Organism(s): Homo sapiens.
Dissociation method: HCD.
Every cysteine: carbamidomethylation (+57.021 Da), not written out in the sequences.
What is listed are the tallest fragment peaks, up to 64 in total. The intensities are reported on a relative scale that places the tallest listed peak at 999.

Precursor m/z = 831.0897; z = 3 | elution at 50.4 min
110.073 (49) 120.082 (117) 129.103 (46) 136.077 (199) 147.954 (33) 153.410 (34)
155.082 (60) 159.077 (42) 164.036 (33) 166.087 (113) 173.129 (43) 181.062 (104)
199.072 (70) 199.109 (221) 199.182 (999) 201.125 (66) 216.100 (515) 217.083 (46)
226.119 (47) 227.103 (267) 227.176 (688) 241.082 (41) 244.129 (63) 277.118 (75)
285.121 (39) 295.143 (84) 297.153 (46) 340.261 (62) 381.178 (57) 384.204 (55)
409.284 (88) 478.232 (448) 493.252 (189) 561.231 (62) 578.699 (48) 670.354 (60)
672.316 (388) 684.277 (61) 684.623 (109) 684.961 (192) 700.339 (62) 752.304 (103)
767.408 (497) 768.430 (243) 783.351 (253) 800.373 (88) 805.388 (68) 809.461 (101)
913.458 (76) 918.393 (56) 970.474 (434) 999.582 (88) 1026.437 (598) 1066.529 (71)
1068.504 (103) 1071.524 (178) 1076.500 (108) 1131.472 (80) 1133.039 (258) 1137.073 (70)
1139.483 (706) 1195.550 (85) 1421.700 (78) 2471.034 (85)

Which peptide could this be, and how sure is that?
LILSLDKDTYEETGLQGHPSQF [secure]

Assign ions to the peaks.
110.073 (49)[immonium H] 120.082 (117)[immonium F] 129.103 (46)[?] 136.077 (199)[immonium Y] 147.954 (33)[?] 153.410 (34)[?]
155.082 (60)[?] 159.077 (42)[int. TG] 164.036 (33)[?] 166.087 (113)[y1] 173.129 (43)[int. LS-CO] 181.062 (104)[?]
199.072 (70)[int. DT-H2O] 199.109 (221)[?] 199.182 (999)[a2] 201.125 (66)[int. LS] 216.100 (515)[int. SQ] 217.083 (46)[int. DT]
226.119 (47)[?] 227.103 (267)[?] 227.176 (688)[b2] 241.082 (41)[?] 244.129 (63)[int. DK] 277.118 (75)[y2-NH3]
285.121 (39)[?] 295.143 (84)[?] 297.153 (46)[?] 340.261 (62)[b3] 381.178 (57)[y3] 384.204 (55)[?]
409.284 (88)[b4-H2O] 478.232 (448)[y4] 493.252 (189)[?] 561.231 (62)[?] 578.699 (48)[?] 670.354 (60)[?]
672.316 (388)[y6] 684.277 (61)[?] 684.623 (109)[?] 684.961 (192)[?] 700.339 (62)[?] 752.304 (103)[?]
767.408 (497)[?] 768.430 (243)[?] 783.351 (253)[y7-NH3] 800.373 (88)[y7] 805.388 (68)[?] 809.461 (101)[?]
913.458 (76)[y8] 918.393 (56)[?] 970.474 (434)[y9] 999.582 (88)[b9] 1026.437 (598)[?] 1066.529 (71)[?]
1068.504 (103)[?] 1071.524 (178)[y10] 1076.500 (108)[y19++] 1131.472 (80)[?] 1133.039 (258)[y20++] 1137.073 (70)[?]
1139.483 (706)[?] 1195.550 (85)[?] 1421.700 (78)[?] 2471.034 (85)[?]